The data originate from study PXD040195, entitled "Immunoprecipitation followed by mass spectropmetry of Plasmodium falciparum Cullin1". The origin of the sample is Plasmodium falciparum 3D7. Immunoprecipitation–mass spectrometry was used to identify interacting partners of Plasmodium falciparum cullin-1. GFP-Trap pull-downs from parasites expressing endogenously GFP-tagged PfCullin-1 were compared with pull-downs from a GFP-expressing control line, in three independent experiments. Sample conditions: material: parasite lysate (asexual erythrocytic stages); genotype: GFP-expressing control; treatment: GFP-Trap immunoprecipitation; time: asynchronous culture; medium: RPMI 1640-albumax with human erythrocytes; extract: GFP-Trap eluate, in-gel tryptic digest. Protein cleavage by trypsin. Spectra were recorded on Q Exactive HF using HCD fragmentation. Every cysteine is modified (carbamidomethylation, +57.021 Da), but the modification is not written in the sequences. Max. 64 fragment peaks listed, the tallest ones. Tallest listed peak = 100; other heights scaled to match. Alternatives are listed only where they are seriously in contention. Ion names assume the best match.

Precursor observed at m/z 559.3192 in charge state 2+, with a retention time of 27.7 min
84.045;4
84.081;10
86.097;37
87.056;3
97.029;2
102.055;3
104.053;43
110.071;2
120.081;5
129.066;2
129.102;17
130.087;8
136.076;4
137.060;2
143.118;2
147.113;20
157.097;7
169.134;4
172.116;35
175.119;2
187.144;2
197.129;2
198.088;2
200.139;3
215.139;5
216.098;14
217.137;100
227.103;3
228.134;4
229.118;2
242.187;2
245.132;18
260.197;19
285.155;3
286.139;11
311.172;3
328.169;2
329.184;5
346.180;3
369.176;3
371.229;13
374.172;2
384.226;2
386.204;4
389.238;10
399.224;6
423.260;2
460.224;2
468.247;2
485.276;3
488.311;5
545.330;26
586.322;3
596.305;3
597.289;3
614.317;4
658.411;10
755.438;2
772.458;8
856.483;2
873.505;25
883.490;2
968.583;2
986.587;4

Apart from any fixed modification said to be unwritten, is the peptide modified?
None.

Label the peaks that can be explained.
217.14: a2
104.05: imm. M
86.10: imm. L/I
545.33: y5
873.51: y8
147.11: y1
260.20: y2
245.13: b2
129.10: y1-H2O
216.10: TN internal
371.23: y3-H2O
286.14: GVE internal
658.41: y6
389.24: y3
84.08: imm. K-NH3
130.09: y1-NH3
772.46: y7
157.10: GV internal
399.22: IGVE internal
488.31: y4
329.18: LTN internal
215.14: LT internal
386.20: TNIG internal
986.59: y9
228.13: NI internal
84.05: imm. E-H2O
346.18: b3
311.17: LTN-H2O internal
102.06: imm. E
200.14: NI-CO internal
285.16: NIG internal
87.06: imm. N
197.13: LT-H2O internal
242.19: y2-H2O
187.14: LT-CO internal
856.48: y8-NH3
328.17: b3-H2O
198.09: TN-H2O internal
460.22: b4
384.23: NIGV internal
968.58: y9-H2O
229.12: VE internal

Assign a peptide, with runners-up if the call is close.
MLTNIGVELK (0.99)

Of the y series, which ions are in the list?
y1, y2, y3, y4, y5, y6, y7, y8 and y9.

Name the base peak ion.
The signal at m/z 217.137 corresponds to a2, namely the first 2 residues (ML), charge 1+, minus CO.

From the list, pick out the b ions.
b2, b3 and b4.

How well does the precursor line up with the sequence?
Since the calculated m/z is 559.3179, the error works out to +2.3 ppm.